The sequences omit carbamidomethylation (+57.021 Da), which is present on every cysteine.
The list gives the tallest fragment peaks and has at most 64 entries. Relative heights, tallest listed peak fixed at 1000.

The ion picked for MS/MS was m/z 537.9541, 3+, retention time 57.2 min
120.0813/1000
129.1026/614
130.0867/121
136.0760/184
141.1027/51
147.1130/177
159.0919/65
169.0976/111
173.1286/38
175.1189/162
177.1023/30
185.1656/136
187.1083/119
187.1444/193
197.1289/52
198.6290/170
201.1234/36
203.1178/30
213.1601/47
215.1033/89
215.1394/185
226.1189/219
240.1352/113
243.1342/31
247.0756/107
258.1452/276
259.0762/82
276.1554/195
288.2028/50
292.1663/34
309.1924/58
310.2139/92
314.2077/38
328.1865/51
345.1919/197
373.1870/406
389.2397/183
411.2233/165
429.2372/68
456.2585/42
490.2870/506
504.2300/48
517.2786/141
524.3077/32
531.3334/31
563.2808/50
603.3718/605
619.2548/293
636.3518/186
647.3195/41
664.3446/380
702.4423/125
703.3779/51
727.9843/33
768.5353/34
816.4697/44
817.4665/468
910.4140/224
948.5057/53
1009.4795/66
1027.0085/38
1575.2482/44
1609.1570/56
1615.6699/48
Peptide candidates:
#1 KYPAGFMDVITIEK	very strong, 99%
Modified residues: none
Matched intensity: 81%
Cleavages seen: 10 of 13
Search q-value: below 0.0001
Residues whose order the peaks leave open: K1-Y2, P3-G5
Assignments: 120.0813 is imm(F), 129.1026 is y1-H2O+, 130.0867 is y1-NH3+, 136.0760 is imm(Y), 141.1027 is internal-PA-CO, 147.1130 is y1+, 169.0976 is internal-PA, 185.1656 is internal-VI-CO, 187.1083 is internal-DV-CO, 187.1444 is internal-IT-CO, 197.1289 is internal-IT-H2O, 213.1601 is internal-VI, 215.1033 is internal-DV, 215.1394 is internal-IT, 226.1189 is internal-PAG, 243.1342 is internal-IE, 247.0756 is internal-MD, 258.1452 is y2-H2O+, 276.1554 is y2+, 292.1663 is b2+, 314.2077 is internal-VIT, 328.1865 is internal-DVI, 373.1870 is internal-PAGF, 389.2397 is y3+, 429.2372 is internal-DVIT, 490.2870 is y4+, 504.2300 is internal-PAGFM, 517.2786 is b5+, 603.3718 is y5+, 619.2548 is internal-PAGFMD, 636.3518 is a6+, 647.3195 is b6-NH3+, 664.3446 is b6+, 702.4423 is y6+, 817.4665 is y7+, 910.4140 is b8+, 948.5057 is y8+, 1009.4795 is b9+

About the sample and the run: The biological material was derived from Schistosoma mansoni. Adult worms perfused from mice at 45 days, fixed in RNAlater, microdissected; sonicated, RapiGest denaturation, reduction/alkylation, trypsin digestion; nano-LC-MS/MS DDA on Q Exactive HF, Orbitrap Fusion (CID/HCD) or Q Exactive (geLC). Sample conditions: material: esophageal fragment; time: adult, 45 days after mouse infection. enzyme=trypsin.